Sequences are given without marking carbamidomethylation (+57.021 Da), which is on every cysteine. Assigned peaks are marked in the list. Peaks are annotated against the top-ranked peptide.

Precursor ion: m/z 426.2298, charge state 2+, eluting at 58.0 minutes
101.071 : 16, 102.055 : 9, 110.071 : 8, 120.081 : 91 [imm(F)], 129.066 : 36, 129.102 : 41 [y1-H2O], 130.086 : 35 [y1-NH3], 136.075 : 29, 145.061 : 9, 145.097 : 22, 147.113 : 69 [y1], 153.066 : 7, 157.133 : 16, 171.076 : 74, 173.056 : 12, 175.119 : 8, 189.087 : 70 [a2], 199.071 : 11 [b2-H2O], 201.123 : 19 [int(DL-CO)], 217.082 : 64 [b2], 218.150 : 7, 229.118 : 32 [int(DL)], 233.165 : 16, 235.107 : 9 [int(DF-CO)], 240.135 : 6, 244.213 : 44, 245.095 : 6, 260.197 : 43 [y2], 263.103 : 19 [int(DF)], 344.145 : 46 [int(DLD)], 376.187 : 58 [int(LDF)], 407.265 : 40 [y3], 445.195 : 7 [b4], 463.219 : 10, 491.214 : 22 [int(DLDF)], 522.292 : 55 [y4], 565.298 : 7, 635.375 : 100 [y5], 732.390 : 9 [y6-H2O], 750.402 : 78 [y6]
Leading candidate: TDLDFIK
Match confidence: 0.99
Mods: none; Formula: C39H62N8O13; Mass error: +1.7 ppm; Cleavages seen: 6 of 6; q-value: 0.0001; Organism: Entamoeba histolytica; Residues whose order the peaks leave open: none

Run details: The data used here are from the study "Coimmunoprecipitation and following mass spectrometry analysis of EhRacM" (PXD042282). The biological material was derived from Entamoeba histolytica HM-1:IMSS. Sample details: strain: HM-1:IMSS; material: trophozoites; genotype: empty vector (pEhEx-HA mock); treatment: DSP crosslinking; medium: BIS medium; extract: anti-HA co-immunoprecipitation eluate. Digestion: trypsin. Measurements were performed with Orbitrap Fusion Lumos as the instrument.